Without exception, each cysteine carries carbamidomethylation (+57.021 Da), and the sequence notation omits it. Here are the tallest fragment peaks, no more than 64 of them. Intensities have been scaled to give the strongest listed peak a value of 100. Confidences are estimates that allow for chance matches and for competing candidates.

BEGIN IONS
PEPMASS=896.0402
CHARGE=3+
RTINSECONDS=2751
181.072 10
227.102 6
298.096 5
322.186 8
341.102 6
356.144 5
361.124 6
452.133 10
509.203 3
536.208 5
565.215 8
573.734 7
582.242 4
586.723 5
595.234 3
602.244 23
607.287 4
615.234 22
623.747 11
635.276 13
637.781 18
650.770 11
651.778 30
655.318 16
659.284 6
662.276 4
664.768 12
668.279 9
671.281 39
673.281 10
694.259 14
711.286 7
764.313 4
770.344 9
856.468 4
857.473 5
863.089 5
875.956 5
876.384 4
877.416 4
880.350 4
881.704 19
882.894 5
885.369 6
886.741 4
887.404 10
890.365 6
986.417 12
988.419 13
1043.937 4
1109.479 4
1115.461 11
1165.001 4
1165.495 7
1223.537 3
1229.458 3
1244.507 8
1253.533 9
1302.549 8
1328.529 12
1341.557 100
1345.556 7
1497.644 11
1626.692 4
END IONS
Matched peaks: y11 at 1341.557, y11++ at 671.281, b10-NH3++ at 615.234, y5 at 655.318, b5-NH3 at 694.259, int. PDHEGV at 635.276, y17++ at 988.419, y8 at 986.417, b11-NH3 at 1328.529, b11-NH3++ at 664.768, y13 at 1497.644, y9 at 1115.461, b10++ at 623.747, b11++ at 673.281, b3-NH3 at 452.133, b1 at 181.072, y21++ at 1253.533, y6 at 770.344, b4-NH3 at 565.215, y2 at 322.186, y10 at 1244.507, y20-NH3++ M+1 at 1165.495, b11 at 1345.556, b5 at 711.286, y7 at 885.369, b2 at 341.102, int. EP at 227.102, parent-NH3+++ at 890.365, int. PDHEG at 536.208, b9-NH3++ at 586.723, b5++ at 356.144, y19++ at 1109.479, y14 at 1626.692, y20-NH3++ at 1165.001, b4 at 582.242, y11-H2O++ at 662.276, y18-H2O++ at 1043.937, b9++ at 595.234, b10-NH3 at 1229.458
Best match: [Carbamyl]-HCQLEPDHEGVPEETDDFGEFR
Chance of being right: 99%
Formula: C113H160N32O43S
Theoretical neutral mass: 2685.1038 Da
Error: -1.9 ppm
Share of listed intensity explained: 69%
Bond coverage: 16 of 21
Source protein: Transportin-3 (TNPO3, Q9Y5L0)
Protein positions: 379-400
Observed mass: 2685.099 Da

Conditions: The sample was sourced from Homo sapiens. Experimental condition: strain: BT-474; material: cultured breast cancer cells; extract: full proteome, hydrophilic strong anion exchange fractionation; fraction: 24. The digesting enzyme was trypsin. The fragments were produced by HCD.